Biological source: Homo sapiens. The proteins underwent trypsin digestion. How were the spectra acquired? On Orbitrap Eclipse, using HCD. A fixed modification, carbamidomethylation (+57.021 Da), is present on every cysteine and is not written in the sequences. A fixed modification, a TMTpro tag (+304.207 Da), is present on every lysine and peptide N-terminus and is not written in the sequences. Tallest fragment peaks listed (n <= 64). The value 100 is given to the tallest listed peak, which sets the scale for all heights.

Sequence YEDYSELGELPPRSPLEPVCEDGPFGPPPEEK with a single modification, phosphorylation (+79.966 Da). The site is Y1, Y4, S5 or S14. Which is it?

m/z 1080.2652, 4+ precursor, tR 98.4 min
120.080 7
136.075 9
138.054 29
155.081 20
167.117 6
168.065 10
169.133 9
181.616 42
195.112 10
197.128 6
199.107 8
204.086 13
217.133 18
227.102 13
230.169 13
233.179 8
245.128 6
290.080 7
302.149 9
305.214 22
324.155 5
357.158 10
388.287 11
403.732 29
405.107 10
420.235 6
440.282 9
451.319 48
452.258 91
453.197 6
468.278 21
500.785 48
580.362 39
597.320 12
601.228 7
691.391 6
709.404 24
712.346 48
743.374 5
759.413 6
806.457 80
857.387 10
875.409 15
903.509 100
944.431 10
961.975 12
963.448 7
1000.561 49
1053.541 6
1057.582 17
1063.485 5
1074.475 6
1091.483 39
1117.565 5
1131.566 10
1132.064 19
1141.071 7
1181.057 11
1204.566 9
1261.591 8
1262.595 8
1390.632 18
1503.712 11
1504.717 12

Position of the modification: S14. Written out: YEDYSELGELPPRS[Phospho]PLEPVCEDGPFGPPPEEK. It is S14, and not S5, that fits b6 at 1091.483, b9 at 1390.632 and b10 at 1503.712. A modification at S14 accounts for b4 at 875.409, b6 at 1091.483 and b9 at 1390.632, whereas one at Y4 does not. b1 at 468.278, b3 at 712.346 and b6 at 1091.483 can be explained by S14 but not by Y1.

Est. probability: 0.99
Peak labels: immonium F at 120.080 | immonium Y at 136.075 | GP internal at 155.081 | PP-CO internal at 167.117 | PV-CO internal at 169.133 | PP internal at 195.112 | PV internal at 197.128 | EP-CO internal at 199.107 | PF-CO internal at 217.133 | EP internal at 227.102 | PF internal at 245.128 | CE internal at 290.080 | GPF internal at 302.149 | whole tag at 305.214 | PPE internal at 324.155 | PVC internal at 357.158 | y4 2+ at 403.732 | CED internal at 405.107 | a1 at 440.282 | y1 at 451.319 | y5 2+ at 452.258 | PPEE internal at 453.197 | b1 at 468.278 | y6 2+ at 500.785 | y2 at 580.362 | b2 at 597.320 | PVCED internal at 601.228 | y3-H2O at 691.391 | y3 at 709.404 | b3 at 712.346 | y4 at 806.457 | b4 at 875.409 | y5 at 903.509 | b5-H2O at 944.431 | b14-H3PO4 2+ at 961.975 | y31 4+ at 963.448 | y6 at 1000.561 | y7 at 1057.582 | a6 at 1063.485 | b6 at 1091.483 | b17-H3PO4 2+ at 1131.566 | b17-H3PO4 2+ iso1 at 1132.064 | b7 at 1204.566 | b8 at 1261.591 | b8 iso1 at 1262.595 | b9 at 1390.632 | b10 at 1503.712 | b10 iso1 at 1504.717